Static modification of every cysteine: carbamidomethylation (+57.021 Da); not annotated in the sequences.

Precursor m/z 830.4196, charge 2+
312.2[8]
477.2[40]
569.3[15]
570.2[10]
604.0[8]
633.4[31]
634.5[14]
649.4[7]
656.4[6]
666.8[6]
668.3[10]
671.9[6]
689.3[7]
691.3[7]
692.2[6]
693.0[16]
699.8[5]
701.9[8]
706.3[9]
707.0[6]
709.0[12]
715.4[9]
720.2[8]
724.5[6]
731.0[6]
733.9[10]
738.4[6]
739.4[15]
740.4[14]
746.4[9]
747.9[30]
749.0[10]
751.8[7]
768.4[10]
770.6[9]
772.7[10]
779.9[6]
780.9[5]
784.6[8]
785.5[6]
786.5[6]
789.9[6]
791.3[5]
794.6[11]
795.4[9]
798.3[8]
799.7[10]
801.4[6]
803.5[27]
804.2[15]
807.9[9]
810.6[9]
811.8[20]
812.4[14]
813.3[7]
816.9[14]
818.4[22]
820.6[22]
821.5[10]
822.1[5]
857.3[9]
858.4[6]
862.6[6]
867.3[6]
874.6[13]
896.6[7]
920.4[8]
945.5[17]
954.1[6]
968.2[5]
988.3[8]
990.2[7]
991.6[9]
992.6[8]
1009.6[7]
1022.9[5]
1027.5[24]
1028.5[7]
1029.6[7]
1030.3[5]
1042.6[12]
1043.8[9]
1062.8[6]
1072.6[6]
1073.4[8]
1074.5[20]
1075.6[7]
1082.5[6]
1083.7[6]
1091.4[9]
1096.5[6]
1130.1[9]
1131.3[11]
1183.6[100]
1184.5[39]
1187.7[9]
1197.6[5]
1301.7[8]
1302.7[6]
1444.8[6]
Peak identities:
m/z 1183.6: b12
m/z 477.2: y4
m/z 1184.5: b12 isotope
m/z 633.4: y5
m/z 747.9: b15++
m/z 803.5: y7
m/z 1027.5: b11
m/z 1074.5: y10
m/z 945.5: y9
m/z 569.3: b6-NH3
m/z 634.5: y5 isotope
m/z 874.6: y8
m/z 768.4: b8-H2O
m/z 857.3: b9
m/z 746.4: y6
m/z 1187.7: y11
m/z 715.4: b7
m/z 1009.6: b11-H2O
m/z 1028.5: b11 isotope
m/z 1075.6: y10 isotope
m/z 858.4: b9 isotope
m/z 1444.8: y14
Candidate: SQADAIEAAGLRPDVF
ID confidence: very high, 99%
Mods: none
Matched intensity: 40%
Cleavages seen: 10 of 15
Measured neutral mass: 1658.825 Da
Peptide ends: one end was not made by the enzyme

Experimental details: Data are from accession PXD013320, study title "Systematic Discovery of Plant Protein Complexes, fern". Organism: Ceratopteris richardii. Sample conditions: run type: fraction series; material: frond extract; extract: native extract, size exclusion chromatography. Proteins were proteolysed with trypsin. Analysis was carried out on Orbitrap Fusion. Fragment masses are of low resolution, good to about 0.5 m/z.